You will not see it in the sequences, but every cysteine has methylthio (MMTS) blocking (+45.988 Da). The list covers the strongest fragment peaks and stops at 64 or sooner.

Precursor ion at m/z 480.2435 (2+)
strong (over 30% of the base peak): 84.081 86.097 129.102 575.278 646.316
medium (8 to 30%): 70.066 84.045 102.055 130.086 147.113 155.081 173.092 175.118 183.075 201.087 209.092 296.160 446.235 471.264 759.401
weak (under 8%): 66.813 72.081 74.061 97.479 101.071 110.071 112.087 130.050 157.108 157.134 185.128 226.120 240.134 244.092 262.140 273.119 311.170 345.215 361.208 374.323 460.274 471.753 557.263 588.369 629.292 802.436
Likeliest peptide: EALAENNAK
Estimated probability: 99%
Molecular formula: C39H66N12O16
Monoisotopic mass: 958.4720 Da
Precursor error: +0.5 ppm
Share of listed intensity explained: 75%
Bond coverage: 5 of 8
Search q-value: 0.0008
Protein: Assembly chaperone of RPL4 (ACL4, Q03771)
Protein positions: 13-21
Protein's organism: Saccharomyces cerevisiae
Precursor neutral mass: 958.472 Da
Stretches of unproven order: E1-A2, N6-A8
Peak annotations: y1 +K = 147.113, y4 +NNA = 446.235, y5 +E = 575.278, y6 +A = 646.316, y7 +L = 759.401, b2 +EA = 201.087, y1-H2O = 129.102, y1-NH3 = 130.086, y5-H2O = 557.263, y6-NH3 = 629.292, b2-H2O = 183.075, b3-H2O = 296.160, a1 = 102.055, a2 = 173.092, int. AL-CO = 157.134, int. AL = 185.128, int. EN = 244.092, immonium E-H2O = 84.045, immonium K-NH3 = 84.081, immonium L/I = 86.097

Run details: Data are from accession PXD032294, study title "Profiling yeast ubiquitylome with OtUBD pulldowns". Source species: Saccharomyces cerevisiae. Sample conditions: material: whole cell lysate, affinity pulldown eluate; medium: YPD; time: mid-exponential phase. The enzyme used for digestion was trypsin. The data come from Q Exactive.